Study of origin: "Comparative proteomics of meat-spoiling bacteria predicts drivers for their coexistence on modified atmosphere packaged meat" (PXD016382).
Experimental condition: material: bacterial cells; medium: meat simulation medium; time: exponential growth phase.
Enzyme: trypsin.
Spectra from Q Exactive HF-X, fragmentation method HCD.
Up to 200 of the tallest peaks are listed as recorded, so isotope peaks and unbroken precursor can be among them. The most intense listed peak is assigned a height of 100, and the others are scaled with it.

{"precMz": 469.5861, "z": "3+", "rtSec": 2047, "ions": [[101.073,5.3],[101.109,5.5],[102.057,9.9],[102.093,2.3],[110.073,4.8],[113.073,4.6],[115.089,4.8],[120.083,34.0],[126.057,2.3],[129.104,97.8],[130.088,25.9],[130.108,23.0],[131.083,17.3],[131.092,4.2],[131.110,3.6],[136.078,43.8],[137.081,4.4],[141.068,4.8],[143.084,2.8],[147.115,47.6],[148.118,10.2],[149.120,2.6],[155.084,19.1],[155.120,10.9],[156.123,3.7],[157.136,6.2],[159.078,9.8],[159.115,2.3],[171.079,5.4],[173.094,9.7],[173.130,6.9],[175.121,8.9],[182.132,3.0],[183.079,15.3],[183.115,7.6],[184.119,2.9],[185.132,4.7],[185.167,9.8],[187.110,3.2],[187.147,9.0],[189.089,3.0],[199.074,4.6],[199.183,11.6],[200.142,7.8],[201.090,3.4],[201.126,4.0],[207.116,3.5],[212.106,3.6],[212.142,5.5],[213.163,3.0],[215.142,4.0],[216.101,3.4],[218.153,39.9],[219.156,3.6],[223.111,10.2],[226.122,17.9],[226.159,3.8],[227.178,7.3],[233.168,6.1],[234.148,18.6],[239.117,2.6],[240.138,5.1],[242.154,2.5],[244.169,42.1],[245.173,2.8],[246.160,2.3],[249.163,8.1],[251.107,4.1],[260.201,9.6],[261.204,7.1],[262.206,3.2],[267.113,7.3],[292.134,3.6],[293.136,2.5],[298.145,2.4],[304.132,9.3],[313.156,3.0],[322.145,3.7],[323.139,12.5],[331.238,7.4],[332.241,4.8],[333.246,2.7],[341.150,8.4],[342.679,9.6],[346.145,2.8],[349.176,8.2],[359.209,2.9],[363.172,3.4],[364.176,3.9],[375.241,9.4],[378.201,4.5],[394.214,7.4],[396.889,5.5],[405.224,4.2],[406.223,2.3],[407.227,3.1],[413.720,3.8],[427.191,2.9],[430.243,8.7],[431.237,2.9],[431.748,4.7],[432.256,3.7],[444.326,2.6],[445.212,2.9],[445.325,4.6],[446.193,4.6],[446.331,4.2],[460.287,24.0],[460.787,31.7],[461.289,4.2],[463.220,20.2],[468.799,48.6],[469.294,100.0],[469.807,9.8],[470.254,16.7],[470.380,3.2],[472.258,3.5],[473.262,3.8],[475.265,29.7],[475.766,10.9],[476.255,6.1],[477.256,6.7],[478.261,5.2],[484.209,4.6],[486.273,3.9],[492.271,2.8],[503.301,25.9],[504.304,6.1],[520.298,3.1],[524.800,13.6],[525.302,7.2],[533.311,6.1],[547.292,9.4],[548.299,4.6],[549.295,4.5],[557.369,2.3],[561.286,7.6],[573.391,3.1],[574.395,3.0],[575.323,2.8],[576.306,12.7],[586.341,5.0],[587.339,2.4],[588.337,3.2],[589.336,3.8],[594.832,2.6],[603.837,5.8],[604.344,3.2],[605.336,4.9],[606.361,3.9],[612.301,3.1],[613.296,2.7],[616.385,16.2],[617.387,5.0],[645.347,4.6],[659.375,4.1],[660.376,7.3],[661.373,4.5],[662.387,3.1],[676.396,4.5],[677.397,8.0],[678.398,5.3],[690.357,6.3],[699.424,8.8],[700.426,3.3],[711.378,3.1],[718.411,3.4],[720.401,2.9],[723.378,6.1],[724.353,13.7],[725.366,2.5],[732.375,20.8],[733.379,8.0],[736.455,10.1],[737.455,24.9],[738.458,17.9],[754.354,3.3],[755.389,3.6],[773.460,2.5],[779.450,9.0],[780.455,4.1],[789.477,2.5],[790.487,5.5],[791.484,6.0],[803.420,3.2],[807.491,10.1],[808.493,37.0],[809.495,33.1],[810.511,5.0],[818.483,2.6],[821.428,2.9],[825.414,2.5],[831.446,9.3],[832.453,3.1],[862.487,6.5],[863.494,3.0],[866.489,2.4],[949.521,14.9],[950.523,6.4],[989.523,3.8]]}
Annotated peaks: 147.115 y1 +K, 218.153 y2 +A, 586.341 y5 +RPD, 699.424 y6 +L, 862.487 y7 +Y, 431.748 y7²⁺, 949.521 y8 +S, 475.265 y8²⁺, 524.800 y9²⁺ +V, 575.323 y10²⁺ +T, 603.837 y11²⁺ +G, 201.090 b2 +EA, 129.104 y1-H2O, 130.088 y1-NH3, 200.142 y2-H2O, 201.126 y2-NH3, 594.832 y11-H2O²⁺, 183.079 b2-H2O, 341.150 b4-H2O, 102.057 a1, 173.094 a2, 520.298 internal SYLR, 101.109 immonium K, 136.078 immonium Y, 130.108 y1-H2O+i, 131.092 y1-NH3+i, 131.110 y1-H2O+2i, 137.081 immonium Y+i, 148.118 y1+i, 149.120 y1+2i, 219.156 y2+i, 475.766 y8²⁺+i, 525.302 y9²⁺+i, 604.344 y11²⁺+i, 700.426 y6+i, 863.494 y7+i, 950.523 y8+i
Peptide candidates:
* EAGTVSYLRPDAK [99%]
Mods: none | Chemical formula: C61H99N17O21 | Calculated mass: 1405.7201 Da | Error: +11.6 ppm | Share of listed intensity explained: 28%
Probable second peptide in the scan: LTYMAPSR (2+, m/z 469.75): 175.121 y1, 215.142 b2, 359.209 y3, 430.243 y4, 561.286 y5, 724.353 y6